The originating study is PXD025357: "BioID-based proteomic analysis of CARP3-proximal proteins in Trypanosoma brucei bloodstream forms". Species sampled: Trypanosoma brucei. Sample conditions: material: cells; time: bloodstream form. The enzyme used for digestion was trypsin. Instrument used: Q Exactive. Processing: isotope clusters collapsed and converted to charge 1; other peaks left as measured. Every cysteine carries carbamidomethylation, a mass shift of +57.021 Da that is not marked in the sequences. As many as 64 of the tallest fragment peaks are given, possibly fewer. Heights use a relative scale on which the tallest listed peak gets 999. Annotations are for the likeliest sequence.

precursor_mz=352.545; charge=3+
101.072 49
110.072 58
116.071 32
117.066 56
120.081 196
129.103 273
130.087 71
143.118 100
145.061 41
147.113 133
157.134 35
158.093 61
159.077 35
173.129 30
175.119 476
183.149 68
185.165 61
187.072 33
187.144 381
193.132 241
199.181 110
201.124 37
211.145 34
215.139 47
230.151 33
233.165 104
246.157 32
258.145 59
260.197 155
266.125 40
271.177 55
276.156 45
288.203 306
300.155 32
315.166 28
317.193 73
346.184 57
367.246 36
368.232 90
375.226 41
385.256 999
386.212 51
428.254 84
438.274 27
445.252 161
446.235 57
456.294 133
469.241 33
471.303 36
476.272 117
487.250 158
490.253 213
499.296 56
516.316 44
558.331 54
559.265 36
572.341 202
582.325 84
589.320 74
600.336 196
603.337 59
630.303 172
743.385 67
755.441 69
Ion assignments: y1 +R 175.119 | y2 +L 288.203 | y3 +P 385.256 | y3++ 193.132 | y4 +A 456.294 | y7 +GEL 755.441 | b5 487.250 | b6 +L 600.336 | y1-NH3 158.093 | y2-NH3 271.177 | y3-H2O 367.246 | y3-NH3 368.232 | b5-H2O 469.241 | b6-H2O 582.325 | a6 572.341 | internal GE-CO 159.077 | internal PL-CO 183.149 | internal GE 187.072 | internal PL 211.145 | internal TK 230.151 | internal GEL 300.155 | internal KGE 315.166 | internal KGEL 428.254
Candidate sequences:
  ATKGELAPLR (99%)
Modifications: none; Elemental formula: C46H82N14O14; Monoisotopic mass: 1054.6135 Da; Intensity explained: 50%; Protein match: Flagellar attachment zone protein 1 conserved domain-containing protein (1F7.250, Q586D0); Observed mass: 1054.613 Da; Order taken from the database: A1-K3, G4-E5